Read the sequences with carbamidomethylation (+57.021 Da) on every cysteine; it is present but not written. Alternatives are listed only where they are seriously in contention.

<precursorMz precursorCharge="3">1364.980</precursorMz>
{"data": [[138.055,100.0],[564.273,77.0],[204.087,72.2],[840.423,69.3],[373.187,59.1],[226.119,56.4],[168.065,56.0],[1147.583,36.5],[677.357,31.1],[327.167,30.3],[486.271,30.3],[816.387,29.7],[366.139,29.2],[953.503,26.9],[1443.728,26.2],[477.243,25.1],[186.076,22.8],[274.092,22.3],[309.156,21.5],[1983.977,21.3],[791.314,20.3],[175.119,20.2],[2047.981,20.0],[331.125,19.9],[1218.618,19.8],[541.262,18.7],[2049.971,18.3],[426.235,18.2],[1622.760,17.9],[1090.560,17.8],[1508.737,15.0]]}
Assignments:
175.12,y1
309.16,internal PTQ-H2O
327.17,internal PTQ
331.13,internal SQD
373.19,internal PQF
426.24,internal VPTQ
477.24,y5
486.27,internal PQFI
541.26,internal PTQVD
564.27,y6
677.36,y7
791.31,b9
840.42,y8
953.50,y9
1090.56,y10
1147.58,y11
1218.62,y12
1443.73,y15-CH4SO
1622.76,y16
1983.98,y20-CH4SO
2047.98,y20
Candidate sequences:
1. DTSSGGTGQPQFISQDWPGVPTQVDAAM[+15.9949]AGHIYISGSASR | very likely
Chemical formula: C175H266N50O62S; Calculated monoisotopic mass: 4091.8919 Da; Explained intensity: 60%; Protein: Vitronectin (VTN, F6V881); Species: Equus caballus; Neutral mass: 4091.918 Da; Order taken from the database: D1-Q9, P10-V20, P21-V24, D25-M28, G36-S39

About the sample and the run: The sample was sourced from Equus caballus. Sample details: material: synovial fluid; health: osteochondrosis; extract: ProteoMiner low-abundance protein enrichment, on-bead tryptic digest. Protease for the digest: trypsin. Acquisition instrument: Q Exactive.